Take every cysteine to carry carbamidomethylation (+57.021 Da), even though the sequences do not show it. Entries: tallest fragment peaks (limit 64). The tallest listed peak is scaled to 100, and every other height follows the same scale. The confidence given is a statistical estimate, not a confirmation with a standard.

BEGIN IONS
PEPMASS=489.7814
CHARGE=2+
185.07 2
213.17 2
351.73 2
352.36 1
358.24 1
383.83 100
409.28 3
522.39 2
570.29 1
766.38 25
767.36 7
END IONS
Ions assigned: 185.07 a2+; 213.17 b2+; 383.83 y6++; 409.28 y3+; 570.29 b5+; 766.38 y6+; 767.36 y6+ 13C
Possible sequences:
  VIPM[Oxidation]IPHR	probable, 90%
Bond coverage: 2 of 7
Taxon: Bacillus subtilis

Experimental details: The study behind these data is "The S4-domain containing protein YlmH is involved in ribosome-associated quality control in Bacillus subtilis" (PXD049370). Organism(s): Bacillus subtilis subsp. subtilis str. 168. The study looks for new ribosome rescue factors in Bacillus subtilis and identifies YlmH as a ribosome-associated quality control factor. Proteomics of anti-FLAG pull-downs (YlmH-FLAG, other tagged proteins and an untagged control) confirmed that YlmH co-purifies with 50S ribosomal subunit proteins. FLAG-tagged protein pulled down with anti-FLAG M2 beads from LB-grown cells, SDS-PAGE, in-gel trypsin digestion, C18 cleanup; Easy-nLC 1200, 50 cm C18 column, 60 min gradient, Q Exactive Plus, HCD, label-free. The sample was digested using trypsin. Recorded on Q Exactive Plus. Low-resolution MS/MS; allow 0.5 m/z on fragment masses.